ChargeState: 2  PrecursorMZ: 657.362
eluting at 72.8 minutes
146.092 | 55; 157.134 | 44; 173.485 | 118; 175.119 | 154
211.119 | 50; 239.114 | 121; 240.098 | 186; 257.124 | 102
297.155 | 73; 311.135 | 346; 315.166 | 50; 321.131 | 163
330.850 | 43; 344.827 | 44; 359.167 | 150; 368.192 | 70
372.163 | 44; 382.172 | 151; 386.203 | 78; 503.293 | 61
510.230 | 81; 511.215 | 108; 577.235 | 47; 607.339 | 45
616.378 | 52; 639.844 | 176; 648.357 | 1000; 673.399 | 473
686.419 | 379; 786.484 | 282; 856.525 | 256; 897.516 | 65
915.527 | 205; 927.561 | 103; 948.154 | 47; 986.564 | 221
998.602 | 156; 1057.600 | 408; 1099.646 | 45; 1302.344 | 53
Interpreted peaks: y1 = 175.12; y4 = 503.29; y5 = 616.38; y6 = 673.40; y7 = 786.48; y8 = 915.53; y9 = 986.56; y10 = 1057.60; b2 = 257.12; y8-H2O = 897.52; b2-H2O = 239.11; b2-NH3 = 240.10; b3-NH3 = 311.14; b4-NH3 = 382.17; b5-H2O = 510.23; b5-NH3 = 511.22; parent-H2O++ = 648.36; int. GLQS = 386.20
Peptide matches:
1. QQAAELGLQSLR - 0.99
PTMs: none
Molecular formula: C55H96N18O19
Calculated mass: 1312.7099 Da
Explained intensity: 65%

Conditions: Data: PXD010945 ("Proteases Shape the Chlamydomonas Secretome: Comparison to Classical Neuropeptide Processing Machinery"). The analysed material came from Chlamydomonas reinhardtii. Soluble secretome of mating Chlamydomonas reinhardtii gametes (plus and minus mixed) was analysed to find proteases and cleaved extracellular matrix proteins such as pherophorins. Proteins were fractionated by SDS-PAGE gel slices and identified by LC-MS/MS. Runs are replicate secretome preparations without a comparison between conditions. The sample: material: soluble secretome of mating gametes; extract: SDS-PAGE gel slice, tryptic digest. The sample was digested using trypsin. Spectrometer: Orbitrap Fusion.